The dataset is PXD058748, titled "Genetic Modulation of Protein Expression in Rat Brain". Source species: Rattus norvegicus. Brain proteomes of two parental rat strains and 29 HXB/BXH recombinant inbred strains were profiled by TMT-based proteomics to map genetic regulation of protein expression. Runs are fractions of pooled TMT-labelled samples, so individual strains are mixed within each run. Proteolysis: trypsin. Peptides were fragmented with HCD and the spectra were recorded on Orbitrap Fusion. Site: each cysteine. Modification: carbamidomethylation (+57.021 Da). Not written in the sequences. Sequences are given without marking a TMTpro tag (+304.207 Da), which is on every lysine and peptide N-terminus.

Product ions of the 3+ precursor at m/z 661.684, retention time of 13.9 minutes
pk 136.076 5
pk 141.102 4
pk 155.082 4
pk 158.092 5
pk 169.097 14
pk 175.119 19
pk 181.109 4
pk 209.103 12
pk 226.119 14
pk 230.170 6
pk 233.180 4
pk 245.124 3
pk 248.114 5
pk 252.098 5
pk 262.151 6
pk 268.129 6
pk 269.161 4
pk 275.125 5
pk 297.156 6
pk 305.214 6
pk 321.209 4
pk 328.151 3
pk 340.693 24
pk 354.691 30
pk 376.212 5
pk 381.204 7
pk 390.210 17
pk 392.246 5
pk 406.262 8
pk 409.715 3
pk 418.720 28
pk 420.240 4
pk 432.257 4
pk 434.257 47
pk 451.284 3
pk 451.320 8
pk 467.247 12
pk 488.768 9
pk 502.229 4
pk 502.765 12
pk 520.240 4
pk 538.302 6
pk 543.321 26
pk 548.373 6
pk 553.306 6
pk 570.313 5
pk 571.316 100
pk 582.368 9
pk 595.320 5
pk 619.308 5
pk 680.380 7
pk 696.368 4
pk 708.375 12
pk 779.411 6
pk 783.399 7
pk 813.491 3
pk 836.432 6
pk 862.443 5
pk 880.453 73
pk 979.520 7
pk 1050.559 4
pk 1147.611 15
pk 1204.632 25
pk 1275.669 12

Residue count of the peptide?
16 residues.

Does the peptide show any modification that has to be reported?
The answer is no.

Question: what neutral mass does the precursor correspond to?
From (m/z − 1.00728) × 3 we get 1982.030 Da.

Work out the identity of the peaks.
y1: 175.119
y2: 262.151
y4: 432.257
y5: 595.320
y6: 696.368
y7: 783.399
y8: 880.453
y9: 979.520
y10: 1050.559
y11: 1147.611
y12: 1204.632
y13: 1275.669
b1: 434.257
b2: 571.316
b3: 708.375
b3^2: 354.691
b4: 779.411
b4^2: 390.210
b5: 836.432
b5^2: 418.720
b6^2: 467.247
b7^2: 502.765
y1-NH3: 158.092
y2-NH3: 245.124
y8-H2O: 862.443
b2-H2O: 553.306
b4-H2O^2: 381.204
b5-H2O^2: 409.715
a1: 406.262
a2: 543.321
a3: 680.380
internal-PA-CO: 141.102
internal-GP: 155.082
internal-PA: 169.097
internal-HA-CO: 181.109
internal-HA: 209.103
internal-AGP: 226.119
internal-HH: 275.125
internal-AGPA: 297.156
internal-PSTYA: 520.240
internal-PSTYAV: 619.308
imm(Y): 136.076
cleaved tag: 305.214

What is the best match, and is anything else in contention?
1. EHHAGPAVPSTYAVSR (confidence 99%)

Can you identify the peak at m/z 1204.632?
The peak at m/z 1204.632 is assigned to y12, which represents the last 12 residues (GPAVPSTYAVSR), charge 1+.

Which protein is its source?
F-box protein 41 (Fbxo41, A0A0G2K9A9), residues 377 to 392.

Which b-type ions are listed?
b1, b2, b3, b4, b5, b6 and b7.

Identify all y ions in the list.
y1, y2, y4, y5, y6, y7, y8, y9, y10, y11, y12 and y13.